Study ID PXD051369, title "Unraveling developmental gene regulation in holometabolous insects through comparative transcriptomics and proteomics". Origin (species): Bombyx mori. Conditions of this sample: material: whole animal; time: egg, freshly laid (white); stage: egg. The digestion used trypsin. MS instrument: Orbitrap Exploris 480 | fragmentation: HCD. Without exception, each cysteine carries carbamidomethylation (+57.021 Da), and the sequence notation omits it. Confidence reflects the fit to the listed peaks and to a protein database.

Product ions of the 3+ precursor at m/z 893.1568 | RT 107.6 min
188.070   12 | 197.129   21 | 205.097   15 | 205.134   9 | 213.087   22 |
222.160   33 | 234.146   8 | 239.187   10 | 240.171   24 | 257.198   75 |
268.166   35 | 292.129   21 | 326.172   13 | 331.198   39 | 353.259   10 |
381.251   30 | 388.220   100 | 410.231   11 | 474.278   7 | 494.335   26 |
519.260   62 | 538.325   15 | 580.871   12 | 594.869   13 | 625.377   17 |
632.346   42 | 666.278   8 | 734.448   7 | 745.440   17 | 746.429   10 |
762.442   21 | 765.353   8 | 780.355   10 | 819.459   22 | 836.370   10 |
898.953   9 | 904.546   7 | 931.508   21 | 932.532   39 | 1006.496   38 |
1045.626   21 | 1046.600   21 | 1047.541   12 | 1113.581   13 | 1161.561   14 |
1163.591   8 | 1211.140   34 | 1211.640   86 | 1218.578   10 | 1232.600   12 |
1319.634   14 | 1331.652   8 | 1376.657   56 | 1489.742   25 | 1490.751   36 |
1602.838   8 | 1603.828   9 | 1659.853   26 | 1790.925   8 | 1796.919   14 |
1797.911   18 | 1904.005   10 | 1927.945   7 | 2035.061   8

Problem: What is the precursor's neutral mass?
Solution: Result 2676.449 Da; calc: (m/z − 1.00728) × 3.

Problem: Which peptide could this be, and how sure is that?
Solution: KKPVALLMHGLLGSADDWLLMGPSK
Chance of being right: 0.99

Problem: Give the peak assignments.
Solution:
234.146	y2
331.198	y3
388.220	y4
519.260	y5
632.346	y6
931.508	y8
1161.561	y10
1232.600	y11
1319.634	y12
1376.657	y13
1489.742	y14
1602.838	y15
1659.853	y16
1796.919	y17
898.953	y17(2+)
1927.945	y18
1211.140	y23(2+)
257.198	b2
538.325	b10(2+)
594.869	b11(2+)
239.187	b2-H2O
240.171	b2-NH3
197.129	internal PV
268.166	internal PVA
381.251	internal PVAL
494.335	internal PVALL
625.377	internal PVALLM
1211.640	y23(2+) iso1
1490.751	y14 iso1
1603.828	y15 iso1
1797.911	y17 iso1